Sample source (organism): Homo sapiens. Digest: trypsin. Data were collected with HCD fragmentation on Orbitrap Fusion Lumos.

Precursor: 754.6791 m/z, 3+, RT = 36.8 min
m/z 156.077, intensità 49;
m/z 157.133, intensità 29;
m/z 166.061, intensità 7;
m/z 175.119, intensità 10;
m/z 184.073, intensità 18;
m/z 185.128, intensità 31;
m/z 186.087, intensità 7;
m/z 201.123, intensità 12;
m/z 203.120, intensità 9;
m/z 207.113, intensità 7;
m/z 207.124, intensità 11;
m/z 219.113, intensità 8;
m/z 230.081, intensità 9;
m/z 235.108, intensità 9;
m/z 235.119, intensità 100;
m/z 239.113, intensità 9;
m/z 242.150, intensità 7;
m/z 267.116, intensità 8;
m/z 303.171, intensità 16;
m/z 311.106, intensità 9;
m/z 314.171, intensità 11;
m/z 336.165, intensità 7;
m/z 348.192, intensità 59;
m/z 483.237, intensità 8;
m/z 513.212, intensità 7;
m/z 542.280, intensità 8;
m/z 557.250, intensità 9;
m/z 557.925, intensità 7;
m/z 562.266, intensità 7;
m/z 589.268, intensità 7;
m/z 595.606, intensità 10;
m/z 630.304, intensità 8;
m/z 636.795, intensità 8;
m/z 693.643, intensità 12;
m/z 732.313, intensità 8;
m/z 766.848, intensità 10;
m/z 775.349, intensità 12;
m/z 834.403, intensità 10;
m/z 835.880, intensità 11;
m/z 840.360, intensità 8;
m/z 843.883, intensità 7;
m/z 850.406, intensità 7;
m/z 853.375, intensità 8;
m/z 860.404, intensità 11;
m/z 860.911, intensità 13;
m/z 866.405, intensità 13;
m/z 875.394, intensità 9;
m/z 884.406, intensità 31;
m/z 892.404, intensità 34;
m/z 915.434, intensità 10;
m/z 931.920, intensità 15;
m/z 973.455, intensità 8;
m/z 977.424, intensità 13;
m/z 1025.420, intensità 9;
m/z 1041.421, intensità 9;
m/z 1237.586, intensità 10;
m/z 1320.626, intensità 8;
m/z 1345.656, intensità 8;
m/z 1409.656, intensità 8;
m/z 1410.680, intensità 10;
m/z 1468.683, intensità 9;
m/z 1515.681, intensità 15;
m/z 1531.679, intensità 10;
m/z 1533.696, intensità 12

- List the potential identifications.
  LAYM(ox)PHTFFIGDHANMFPH
Match confidence: strong, 90%
Competing matches: none in contention

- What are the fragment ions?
  y1 156.077
y7 853.375
y9 1025.420
y9^2 513.212
y13 1533.696
y14^2 835.880
y15^2 884.406
b2 185.128
b3 348.192
b12 1409.656
b15^2 866.405
b16^2 931.920
y2-18 235.119
y13-18 1515.681
y15-18^2 875.394
b12-64 1345.656
a2 157.133
PHT internal 336.165
PHTF internal 483.237
PHTFF internal 630.304